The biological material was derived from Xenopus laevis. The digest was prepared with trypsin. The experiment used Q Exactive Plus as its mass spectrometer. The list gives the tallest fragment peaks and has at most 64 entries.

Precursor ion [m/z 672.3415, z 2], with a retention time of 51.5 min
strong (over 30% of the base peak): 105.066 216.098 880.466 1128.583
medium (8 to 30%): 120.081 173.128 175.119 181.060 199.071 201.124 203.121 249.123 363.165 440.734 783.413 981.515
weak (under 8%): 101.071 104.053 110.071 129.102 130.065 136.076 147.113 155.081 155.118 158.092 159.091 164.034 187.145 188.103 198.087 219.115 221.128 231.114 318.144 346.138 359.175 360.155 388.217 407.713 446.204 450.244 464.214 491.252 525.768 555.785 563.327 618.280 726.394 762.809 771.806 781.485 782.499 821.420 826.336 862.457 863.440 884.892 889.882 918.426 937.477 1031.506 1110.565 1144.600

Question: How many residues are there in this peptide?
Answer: Peptide length = 11 residues.

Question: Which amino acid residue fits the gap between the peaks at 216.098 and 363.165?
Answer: Spacing 147.067 -> phenylalanine (F), residue mass 147.068.

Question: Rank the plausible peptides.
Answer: SQFTPGYIQFR 99%

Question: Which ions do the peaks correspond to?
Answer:
immonium Q	101.071
immonium F	120.081
immonium Y	136.076
internal-PG	155.081
y1-17	158.092
y1	175.119
a2	188.103
b2-18	198.087
b2-17	199.071
b2	216.098
internal-FT-28	221.128
internal-FT-18	231.114
internal-FT	249.123
internal-PGY	318.144
b3-17	346.138
b3	363.165
y7^2	440.734
b4-18	446.204
y3	450.244
b4	464.214
y9-18^2	555.785
y4	563.327
b6	618.280
y5	726.394
y6	783.413
y7-17	863.440
y7	880.466
y8	981.515
y9-18	1110.565
y9	1128.583